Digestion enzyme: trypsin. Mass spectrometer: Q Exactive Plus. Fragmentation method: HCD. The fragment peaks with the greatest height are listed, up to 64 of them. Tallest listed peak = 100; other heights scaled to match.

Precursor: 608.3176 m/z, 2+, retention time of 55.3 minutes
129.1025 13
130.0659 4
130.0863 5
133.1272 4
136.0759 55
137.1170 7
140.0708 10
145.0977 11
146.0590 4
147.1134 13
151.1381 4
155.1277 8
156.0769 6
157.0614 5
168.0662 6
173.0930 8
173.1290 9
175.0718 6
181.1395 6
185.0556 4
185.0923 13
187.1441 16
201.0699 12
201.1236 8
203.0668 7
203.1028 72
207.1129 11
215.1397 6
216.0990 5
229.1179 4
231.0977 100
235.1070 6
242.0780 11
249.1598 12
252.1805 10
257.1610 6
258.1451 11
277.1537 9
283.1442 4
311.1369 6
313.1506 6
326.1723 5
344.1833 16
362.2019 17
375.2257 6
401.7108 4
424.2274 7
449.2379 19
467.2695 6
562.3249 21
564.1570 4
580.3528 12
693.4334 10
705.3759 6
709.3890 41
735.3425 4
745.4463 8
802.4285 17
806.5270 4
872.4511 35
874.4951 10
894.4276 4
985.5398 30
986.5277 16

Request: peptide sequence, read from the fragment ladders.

For precursor m/z 608.3176 and charge 2+: neutral mass 1214.621 Da.

y series from the C-terminal end, starting value H2O + H+ (19.018):
y1 147.1134: +128.0956 = K
y3 362.2019: +215.0885 = possibly N + T, or Q + S (order not shown)
y4 449.2379: +87.0360 = S
y5 562.3249: +113.0870 = L/I
y6 709.3890: +147.0641 = F
y7 872.4511: +163.0621 = Y
y8 985.5398: +113.0887 = L/I
MH+ minus the last y ion: 230.09 = possibly E + T (order not shown)

b ladder as read from the N-terminus, with a proton (1.007) as the base:
b2 231.0977: +230.0904 = possibly E + T, or M + V (order not shown)
b3 344.1833: +113.0856 = L/I

So far the sequence reads [230.0904]LYFLS[215.0885]K, with masses in place of the unread parts. Each L may be isoleucine.

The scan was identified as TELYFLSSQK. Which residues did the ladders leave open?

The gap of 230.0904 is TE, calculated 230.090.
The gap of 215.0885 is SQ, calculated 215.091.
Peptide mass: 1214.618 Da (calculated).

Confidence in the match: confident
Assignments: y(1)-H2O+ at 129.1025; y(1)-NH3+ at 130.0863; immonium Y at 136.0759; y(1)+ at 147.1134; SS-H2O internal at 157.0614; LS-CO internal at 173.1290; SS internal at 175.0718; LS internal at 201.1236; a(2)+ at 203.1028; SQ internal at 216.0990; b(2)+ at 231.0977; LY-CO internal at 249.1598; y(2)-H2O+ at 257.1610; y(2)-NH3+ at 258.1451; LY internal at 277.1537; b(3)-H2O+ at 326.1723; b(3)+ at 344.1833; y(3)+ at 362.2019; LYF internal at 424.2274; y(4)+ at 449.2379; y(5)+ at 562.3249; y(6)+ at 709.3890; y(7)+ at 872.4511; y(8)+ at 985.5398